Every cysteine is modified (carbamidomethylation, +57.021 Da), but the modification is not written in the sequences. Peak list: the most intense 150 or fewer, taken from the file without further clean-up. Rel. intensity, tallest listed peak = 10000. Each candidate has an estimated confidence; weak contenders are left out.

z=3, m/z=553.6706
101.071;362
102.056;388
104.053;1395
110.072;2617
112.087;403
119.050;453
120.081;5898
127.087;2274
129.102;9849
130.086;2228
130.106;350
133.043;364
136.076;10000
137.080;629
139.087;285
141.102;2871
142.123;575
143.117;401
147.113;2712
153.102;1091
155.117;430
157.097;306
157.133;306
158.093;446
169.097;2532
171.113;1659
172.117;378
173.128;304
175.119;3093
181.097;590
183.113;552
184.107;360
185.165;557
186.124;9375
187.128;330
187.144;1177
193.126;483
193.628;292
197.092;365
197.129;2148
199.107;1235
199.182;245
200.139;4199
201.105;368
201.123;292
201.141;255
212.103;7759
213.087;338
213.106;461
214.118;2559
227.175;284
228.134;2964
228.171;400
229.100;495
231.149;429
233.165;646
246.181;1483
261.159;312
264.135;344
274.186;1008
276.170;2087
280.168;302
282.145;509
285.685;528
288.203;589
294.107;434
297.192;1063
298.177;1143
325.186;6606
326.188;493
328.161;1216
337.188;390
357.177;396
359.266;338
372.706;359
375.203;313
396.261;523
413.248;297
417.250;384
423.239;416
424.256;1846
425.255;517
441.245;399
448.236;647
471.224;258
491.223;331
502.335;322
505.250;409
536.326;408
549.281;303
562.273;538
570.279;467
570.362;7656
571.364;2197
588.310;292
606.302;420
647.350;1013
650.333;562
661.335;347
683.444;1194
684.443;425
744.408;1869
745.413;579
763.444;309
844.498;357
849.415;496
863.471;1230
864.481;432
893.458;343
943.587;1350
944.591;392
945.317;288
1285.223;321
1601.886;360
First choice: NVNIFKFIIPNIVK 0.99
Error: -1.2 ppm; Explained intensity: 44%; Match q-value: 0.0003; Species: Mus musculus; Precursor neutral mass: 1657.990 Da; Residues whose order the peaks leave open: N1-V2, P10-N11
Peak identities: 120.081 imm(F); 129.102 y1-H2O; 130.086 y1-NH3; 130.106 y1-H2O M+1; 147.113 y1; 186.124 a2; 187.128 a2 M+1; 197.092 b2-NH3; 214.118 b2; 228.171 y2-H2O; 246.181 y2; 285.685 y5++; 325.186 internal IPN; 326.188 internal IPN M+1; 328.161 b3; 359.266 y3; 375.203 internal NIF; 413.248 a4; 423.239 b4-H2O; 424.256 internal PNIV; 441.245 b4; 502.335 internal KFII; 536.326 b9-H2O++; 570.362 y5; 571.364 y5 M+1; 588.310 b5; 683.444 y6; 684.443 y6 M+1; 863.471 b7; 864.481 b7 M+1; 943.587 y8; 944.591 y8 M+1

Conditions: This sample is of Mus musculus origin. Sample details: strain: C57BL/6J; material: hippocampus; time: 7 days after status epilepticus induction. The proteins underwent trypsin digestion. Note that the instrument was Q Exactive.